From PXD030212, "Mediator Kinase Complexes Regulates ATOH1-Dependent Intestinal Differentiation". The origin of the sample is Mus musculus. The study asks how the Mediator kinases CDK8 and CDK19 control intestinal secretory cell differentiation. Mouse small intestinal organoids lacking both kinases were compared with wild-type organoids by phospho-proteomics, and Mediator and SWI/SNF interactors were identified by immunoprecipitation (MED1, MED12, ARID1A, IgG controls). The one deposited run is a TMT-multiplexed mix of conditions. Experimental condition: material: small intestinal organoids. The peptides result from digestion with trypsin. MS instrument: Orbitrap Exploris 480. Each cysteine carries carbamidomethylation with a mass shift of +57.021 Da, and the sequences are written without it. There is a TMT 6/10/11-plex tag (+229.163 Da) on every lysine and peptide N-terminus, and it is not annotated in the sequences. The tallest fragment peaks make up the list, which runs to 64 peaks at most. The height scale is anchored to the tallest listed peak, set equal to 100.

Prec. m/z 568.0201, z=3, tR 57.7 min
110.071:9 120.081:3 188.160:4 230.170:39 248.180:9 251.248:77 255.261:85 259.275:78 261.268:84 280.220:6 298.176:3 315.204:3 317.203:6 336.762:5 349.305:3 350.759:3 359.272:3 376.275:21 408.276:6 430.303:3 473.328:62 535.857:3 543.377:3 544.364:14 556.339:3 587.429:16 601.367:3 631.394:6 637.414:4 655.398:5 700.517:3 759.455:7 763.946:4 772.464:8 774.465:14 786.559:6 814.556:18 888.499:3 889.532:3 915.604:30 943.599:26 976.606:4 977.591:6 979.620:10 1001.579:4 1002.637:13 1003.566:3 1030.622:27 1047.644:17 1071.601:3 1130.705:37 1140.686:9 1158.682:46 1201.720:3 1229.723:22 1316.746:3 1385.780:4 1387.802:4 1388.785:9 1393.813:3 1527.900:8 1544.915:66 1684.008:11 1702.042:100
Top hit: KLNESQAPK [99%]
Mods: only the fixed ones
Molecular formula: C67[13C]12H135N16[15N]3O21
Monoisotopic mass: 1701.0394 Da
Precursor mass error: -0.5 ppm
Bond coverage: 8 of 8
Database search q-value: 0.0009
Species: Staphylococcus aureus
Measured neutral mass: 1701.038 Da
Order not fixed by the main ion series: none
Assigned peaks:
cleaved tag	230.170
b2^2	350.759
y1	376.275
y2	473.328
y3	544.364
b1	587.429
y4-NH3	655.398
b2	700.517
y5	759.455
a3	786.559
b3	814.556
y6	888.499
a4	915.604
b4	943.599
a5	1002.637
b5	1030.622
b6-H2O	1140.686
b6	1158.682
b7	1229.723
p	1702.042